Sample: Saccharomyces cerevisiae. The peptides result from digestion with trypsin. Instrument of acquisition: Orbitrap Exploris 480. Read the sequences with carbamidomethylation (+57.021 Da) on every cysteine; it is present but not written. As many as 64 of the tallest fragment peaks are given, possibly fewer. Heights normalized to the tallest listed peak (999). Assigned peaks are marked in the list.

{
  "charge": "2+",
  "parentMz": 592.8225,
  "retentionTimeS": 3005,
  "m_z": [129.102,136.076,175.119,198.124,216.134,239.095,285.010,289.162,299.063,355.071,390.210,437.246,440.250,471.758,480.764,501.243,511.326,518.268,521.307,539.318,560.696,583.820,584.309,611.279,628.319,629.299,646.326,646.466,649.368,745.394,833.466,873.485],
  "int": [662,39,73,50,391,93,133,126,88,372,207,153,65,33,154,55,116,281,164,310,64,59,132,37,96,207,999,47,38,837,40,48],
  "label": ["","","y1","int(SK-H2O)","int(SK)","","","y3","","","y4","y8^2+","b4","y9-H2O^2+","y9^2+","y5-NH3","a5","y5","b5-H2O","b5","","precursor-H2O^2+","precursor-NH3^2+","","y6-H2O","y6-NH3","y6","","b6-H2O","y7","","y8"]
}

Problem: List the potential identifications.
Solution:
1) [-17.0265]-QLSKVQQTGGR: confident

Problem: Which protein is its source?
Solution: Prohibitin-2 (PHB2, P50085), residues 18 to 28.